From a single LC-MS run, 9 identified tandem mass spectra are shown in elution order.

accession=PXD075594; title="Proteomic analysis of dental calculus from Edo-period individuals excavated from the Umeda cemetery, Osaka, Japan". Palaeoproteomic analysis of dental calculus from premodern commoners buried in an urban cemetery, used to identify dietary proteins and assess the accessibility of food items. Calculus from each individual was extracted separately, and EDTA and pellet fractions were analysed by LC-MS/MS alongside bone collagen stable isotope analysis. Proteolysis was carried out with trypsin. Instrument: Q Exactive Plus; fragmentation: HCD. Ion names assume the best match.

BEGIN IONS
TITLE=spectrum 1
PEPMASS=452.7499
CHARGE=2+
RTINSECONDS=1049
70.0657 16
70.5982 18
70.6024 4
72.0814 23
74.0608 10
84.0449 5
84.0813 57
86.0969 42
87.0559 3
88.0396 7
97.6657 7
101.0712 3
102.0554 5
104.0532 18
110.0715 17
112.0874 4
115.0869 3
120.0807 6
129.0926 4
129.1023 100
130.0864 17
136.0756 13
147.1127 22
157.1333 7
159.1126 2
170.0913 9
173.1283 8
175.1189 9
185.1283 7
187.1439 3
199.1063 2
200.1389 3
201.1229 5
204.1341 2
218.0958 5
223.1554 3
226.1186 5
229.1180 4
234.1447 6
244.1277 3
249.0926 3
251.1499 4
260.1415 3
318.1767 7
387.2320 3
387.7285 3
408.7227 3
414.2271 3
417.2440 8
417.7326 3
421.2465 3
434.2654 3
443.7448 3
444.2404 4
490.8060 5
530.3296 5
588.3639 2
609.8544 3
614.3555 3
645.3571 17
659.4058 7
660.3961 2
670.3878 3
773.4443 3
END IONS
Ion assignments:
y1 +K: 147.11
y3 +GN: 318.18
y4 +V: 417.24
y5 +I: 530.33
y6 +D: 645.36
y7 +K: 773.44
y7++: 387.23
b2 +MK: 260.14
y1-H2O: 129.10
y1-NH3: 130.09
y2-NH3: 244.13
p-H2O++: 443.74
p-NH3++: 444.24
imm(V): 72.08
imm(K-NH3): 84.08
imm(L/I): 86.10
imm(N): 87.06
imm(D): 88.04
imm(M): 104.05
Peptide call: MKDIVGNK
Assignment confidence: high, 99%

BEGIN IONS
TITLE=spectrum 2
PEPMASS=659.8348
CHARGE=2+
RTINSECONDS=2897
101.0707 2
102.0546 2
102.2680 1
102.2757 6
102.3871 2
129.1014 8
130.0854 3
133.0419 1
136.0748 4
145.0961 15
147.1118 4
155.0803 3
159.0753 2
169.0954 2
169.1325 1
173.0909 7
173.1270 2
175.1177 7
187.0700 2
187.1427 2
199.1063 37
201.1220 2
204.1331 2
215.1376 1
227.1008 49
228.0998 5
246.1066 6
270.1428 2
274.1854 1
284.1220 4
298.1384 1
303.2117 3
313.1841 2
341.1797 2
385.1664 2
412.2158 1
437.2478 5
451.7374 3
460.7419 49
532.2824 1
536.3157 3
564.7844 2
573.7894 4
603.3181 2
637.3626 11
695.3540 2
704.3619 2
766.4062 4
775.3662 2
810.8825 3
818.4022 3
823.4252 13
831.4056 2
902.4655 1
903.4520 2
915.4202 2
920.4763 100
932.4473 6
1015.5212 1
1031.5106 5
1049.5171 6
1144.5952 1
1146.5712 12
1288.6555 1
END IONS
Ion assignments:
y1 +R: 175.12
y2 +V: 274.19
y3 +Y: 437.25
y4 +V: 536.32
y5 +T: 637.36
y6 +E: 766.41
y7 +G: 823.43
y7++: 412.22
y8 +P: 920.48
y8++: 460.74
y9 +E: 1049.52
y10 +P: 1146.57
y10++: 573.79
b2 +TA: 173.09
b3 +P: 270.14
y8-H2O: 902.47
y8-NH3: 903.45
y8-H2O++: 451.74
y9-H2O: 1031.51
y10-H2O++: 564.78
b2-H2O: 155.08
a2: 145.10
internal GE-CO: 159.08
internal AP: 169.10
internal TV-CO: 173.13
internal GE: 187.07
internal PE-CO: 199.11
internal TV: 201.12
internal PE: 227.10
internal EPG: 284.12
internal APE: 298.14
internal PGET: 385.17
imm(E): 102.05
imm(Y): 136.07
Peptide call: TAPEPGETVYVR
Assignment confidence: high, 99%

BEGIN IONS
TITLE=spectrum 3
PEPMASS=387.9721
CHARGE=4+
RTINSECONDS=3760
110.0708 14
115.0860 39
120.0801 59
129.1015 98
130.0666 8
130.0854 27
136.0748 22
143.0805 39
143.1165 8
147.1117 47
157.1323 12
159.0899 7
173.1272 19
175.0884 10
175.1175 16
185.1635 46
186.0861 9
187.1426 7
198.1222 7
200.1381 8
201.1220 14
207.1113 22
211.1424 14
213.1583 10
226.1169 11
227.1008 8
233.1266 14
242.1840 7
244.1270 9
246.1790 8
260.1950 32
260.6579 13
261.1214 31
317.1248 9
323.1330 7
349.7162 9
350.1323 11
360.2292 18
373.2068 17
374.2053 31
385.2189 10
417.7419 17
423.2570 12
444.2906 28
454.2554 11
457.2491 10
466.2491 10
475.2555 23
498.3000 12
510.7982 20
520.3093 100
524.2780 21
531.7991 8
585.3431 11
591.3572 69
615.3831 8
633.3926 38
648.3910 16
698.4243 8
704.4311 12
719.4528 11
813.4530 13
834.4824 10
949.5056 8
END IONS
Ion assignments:
y1 +K: 147.11
y3 +PE: 373.21
y8++: 454.26
y9++ +L: 510.80
b3 +MAN: 317.12
b10++: 520.31
y1-H2O: 129.10
y1-NH3: 130.09
y2-NH3++: 130.07
a2: 175.09
imm(H): 110.07
Peptide call: MANLVLAGRIHPEK
Assignment confidence: fairly high, 90%

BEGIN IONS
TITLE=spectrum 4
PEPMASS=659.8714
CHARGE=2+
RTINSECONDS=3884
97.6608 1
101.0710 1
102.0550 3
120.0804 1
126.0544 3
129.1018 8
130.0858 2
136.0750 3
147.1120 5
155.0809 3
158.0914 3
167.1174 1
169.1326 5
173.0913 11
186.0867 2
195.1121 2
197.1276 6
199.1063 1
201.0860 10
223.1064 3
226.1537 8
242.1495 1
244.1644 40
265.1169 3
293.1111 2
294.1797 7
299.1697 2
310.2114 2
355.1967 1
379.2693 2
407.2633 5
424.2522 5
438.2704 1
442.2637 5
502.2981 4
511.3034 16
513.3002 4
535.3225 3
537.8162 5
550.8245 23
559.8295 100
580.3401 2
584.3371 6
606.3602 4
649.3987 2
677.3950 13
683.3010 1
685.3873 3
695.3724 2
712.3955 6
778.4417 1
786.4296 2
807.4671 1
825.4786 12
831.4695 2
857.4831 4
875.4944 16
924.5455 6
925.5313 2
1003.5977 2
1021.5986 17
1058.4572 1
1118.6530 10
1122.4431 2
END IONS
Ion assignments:
y1 +K: 147.11
y2 +P: 244.16
y4 +PT: 442.26
y5 +A: 513.30
y6 +A: 584.34
y7 +Q: 712.40
y8 +L: 825.48
y9 +V: 924.55
y10 +P: 1021.60
y10++: 511.30
y11 +P: 1118.65
y11++: 559.83
b2 +AE: 201.09
y1-H2O: 129.10
y1-NH3: 130.09
y2-H2O: 226.15
y4-H2O: 424.25
y7-NH3: 695.37
y8-H2O: 807.47
y10-H2O: 1003.60
y10-H2O++: 502.30
y11-H2O++: 550.82
a2: 173.09
internal PP-CO: 167.12
internal PV-CO: 169.13
internal PP: 195.11
internal PV: 197.13
internal PT: 199.11
internal LQ: 242.15
internal PPV: 294.18
internal PVL: 310.21
internal PPVL: 407.26
internal PVLQ: 438.27
internal PPVLQ: 535.32
internal PVLQAA: 580.34
internal PPVLQA: 606.36
imm(Q): 101.07
imm(E): 102.06
Peptide call: AEPPVLQAAPTPK
Assignment confidence: high, 99%

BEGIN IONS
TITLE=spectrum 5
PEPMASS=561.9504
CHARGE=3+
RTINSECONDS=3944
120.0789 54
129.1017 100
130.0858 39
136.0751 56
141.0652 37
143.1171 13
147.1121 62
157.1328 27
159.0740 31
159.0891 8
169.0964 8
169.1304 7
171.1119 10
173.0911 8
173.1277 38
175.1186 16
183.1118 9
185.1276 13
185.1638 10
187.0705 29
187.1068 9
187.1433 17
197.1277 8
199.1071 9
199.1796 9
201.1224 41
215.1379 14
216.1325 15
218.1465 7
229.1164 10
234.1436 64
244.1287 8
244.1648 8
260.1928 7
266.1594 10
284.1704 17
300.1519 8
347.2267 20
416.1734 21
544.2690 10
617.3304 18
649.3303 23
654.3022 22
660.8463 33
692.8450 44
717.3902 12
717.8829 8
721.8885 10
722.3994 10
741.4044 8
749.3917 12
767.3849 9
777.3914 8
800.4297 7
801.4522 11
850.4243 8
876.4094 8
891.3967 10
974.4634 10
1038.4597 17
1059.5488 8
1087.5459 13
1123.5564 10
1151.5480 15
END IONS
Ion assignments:
y1 +K: 147.11
y2 +S: 234.14
y3 +I: 347.23
y6 +DIF: 722.40
y12++: 649.33
y13++ +S: 692.85
y14++ +L: 749.39
b2 +AD: 187.07
b3 +L: 300.15
y1-H2O: 129.10
y1-NH3: 130.09
y2-H2O: 216.13
y12-CH4SO++: 617.33
y13-CH4SO++: 660.85
y14-CH4SO++: 717.39
a2: 159.07
imm(F): 120.08
Peptide call: ADLSGM(+15.99)SGARDIFISK
Assignment confidence: fairly high, 90%

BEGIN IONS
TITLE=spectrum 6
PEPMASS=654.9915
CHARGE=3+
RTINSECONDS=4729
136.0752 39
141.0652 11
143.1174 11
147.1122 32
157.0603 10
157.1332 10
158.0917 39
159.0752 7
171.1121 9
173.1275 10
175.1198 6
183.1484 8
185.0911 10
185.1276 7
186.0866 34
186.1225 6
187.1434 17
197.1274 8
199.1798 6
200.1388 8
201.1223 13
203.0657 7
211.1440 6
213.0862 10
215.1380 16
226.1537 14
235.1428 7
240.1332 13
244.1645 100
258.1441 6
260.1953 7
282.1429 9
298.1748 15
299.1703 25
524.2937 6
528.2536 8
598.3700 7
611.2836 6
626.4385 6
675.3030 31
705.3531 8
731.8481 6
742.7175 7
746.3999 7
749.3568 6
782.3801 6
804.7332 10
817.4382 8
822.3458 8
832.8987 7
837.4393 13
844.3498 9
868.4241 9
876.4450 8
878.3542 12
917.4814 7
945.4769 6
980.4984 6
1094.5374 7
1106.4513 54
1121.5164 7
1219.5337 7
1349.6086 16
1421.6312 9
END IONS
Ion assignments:
y1 +K: 147.11
y2 +P: 244.16
y12: 1121.52
y14 +PM: 1349.61
y14++: 675.30
y15++ +L: 731.85
y16++ +T: 782.38
y17++ +T: 832.90
b2 +NA: 186.09
b3 +L: 299.17
y2-H2O: 226.15
b3-NH3: 282.14
a2: 158.09
internal PMGGGK: 528.25
Peptide call: NALTTLPMGGGKGGSDFDPK
Assignment confidence: fairly high, 90%

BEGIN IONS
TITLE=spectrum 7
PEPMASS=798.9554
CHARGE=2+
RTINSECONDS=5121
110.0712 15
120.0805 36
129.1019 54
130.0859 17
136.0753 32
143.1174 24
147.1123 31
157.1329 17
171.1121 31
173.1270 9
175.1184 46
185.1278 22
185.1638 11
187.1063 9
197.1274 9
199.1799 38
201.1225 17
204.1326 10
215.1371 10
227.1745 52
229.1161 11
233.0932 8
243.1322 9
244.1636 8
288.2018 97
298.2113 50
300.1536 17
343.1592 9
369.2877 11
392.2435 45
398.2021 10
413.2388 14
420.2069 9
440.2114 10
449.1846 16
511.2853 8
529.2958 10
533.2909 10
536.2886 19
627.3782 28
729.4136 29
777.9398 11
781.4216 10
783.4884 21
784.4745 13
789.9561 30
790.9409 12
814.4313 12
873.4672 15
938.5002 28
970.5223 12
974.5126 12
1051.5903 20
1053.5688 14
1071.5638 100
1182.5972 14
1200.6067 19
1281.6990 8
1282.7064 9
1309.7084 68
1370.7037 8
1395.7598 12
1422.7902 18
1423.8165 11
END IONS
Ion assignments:
y1 +R: 175.12
y2 +L: 288.20
y5 +PIE: 627.38
y6 +R: 783.49
b2 +IA: 185.13
b6: 529.30
b9 +LGD: 814.43
b10 +R: 970.52
b13 +PIE: 1309.71
b14 +L: 1422.79
y8-NH3: 938.50
y9-NH3: 1051.59
y13-NH3: 1395.76
b5-H2O: 398.20
b6-H2O: 511.29
a2: 157.13
a3: 244.16
p-H2O++: 789.96
Peptide call: IASGSLLGDRPIELR
Assignment confidence: fairly high, 90%

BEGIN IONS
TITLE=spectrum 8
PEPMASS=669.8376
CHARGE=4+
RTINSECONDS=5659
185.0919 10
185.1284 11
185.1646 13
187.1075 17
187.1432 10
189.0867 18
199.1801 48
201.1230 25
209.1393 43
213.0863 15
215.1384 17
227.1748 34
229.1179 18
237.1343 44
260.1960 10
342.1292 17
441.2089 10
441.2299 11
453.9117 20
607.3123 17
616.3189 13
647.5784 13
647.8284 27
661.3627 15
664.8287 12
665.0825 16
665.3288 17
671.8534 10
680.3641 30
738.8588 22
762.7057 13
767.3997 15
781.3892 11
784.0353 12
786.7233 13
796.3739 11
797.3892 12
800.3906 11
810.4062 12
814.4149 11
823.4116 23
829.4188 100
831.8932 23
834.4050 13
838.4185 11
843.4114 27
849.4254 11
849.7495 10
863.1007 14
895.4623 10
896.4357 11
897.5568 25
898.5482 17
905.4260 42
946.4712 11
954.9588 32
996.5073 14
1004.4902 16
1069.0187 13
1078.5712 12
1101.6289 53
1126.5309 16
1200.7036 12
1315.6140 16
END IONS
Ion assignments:
y12++: 738.86
y13++ +D: 796.37
y14++ +A: 831.89
y15++ +F: 905.43
y16++ +V: 954.96
y17++ +V: 1004.49
y18++ +E: 1069.02
y19++ +D: 1126.53
b2 +LL: 227.17
a2: 199.18
p-H2O++++: 665.33
internal PDE: 342.13
Peptide call: LLTPDEVVFADGSREEWDRVSQK
Assignment confidence: fairly high, 90%

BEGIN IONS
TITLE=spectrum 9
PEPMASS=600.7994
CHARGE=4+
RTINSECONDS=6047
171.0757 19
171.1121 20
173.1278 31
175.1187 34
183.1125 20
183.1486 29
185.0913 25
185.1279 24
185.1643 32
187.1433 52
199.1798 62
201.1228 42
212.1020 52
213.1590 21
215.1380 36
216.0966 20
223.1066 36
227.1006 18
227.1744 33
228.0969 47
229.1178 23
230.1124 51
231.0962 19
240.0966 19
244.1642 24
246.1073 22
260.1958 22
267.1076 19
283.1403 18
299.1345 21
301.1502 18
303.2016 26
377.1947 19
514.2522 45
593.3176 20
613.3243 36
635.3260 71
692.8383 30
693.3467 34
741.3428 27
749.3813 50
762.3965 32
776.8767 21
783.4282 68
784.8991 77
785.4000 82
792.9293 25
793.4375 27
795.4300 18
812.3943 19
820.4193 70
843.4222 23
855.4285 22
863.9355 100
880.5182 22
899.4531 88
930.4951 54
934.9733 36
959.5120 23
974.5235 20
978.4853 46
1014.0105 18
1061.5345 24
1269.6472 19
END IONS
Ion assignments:
y3 +GVK: 303.20
y6 +WC(+57.02)L: 762.40
y10: 1269.65
y10++: 635.33
y11++ +D: 692.84
y12++ +I: 749.38
y13++ +A: 784.90
y14++ +A: 820.42
y15++ +S: 863.94
y16++ +A: 899.45
y17++ +A: 934.97
y18++ +S: 978.49
y19++ +A: 1014.01
b3 +GAS: 216.10
y15-NH3++: 855.43
internal SAA-H2O: 212.10
internal ASS-H2O: 228.10
internal SAA: 230.11
internal ASS: 246.11
internal AASA: 301.15
y13++ iso1: 785.40
Peptide call: GASSAASAASAAIDHVRDWC(+57.02)LGVK
Assignment confidence: high, 99%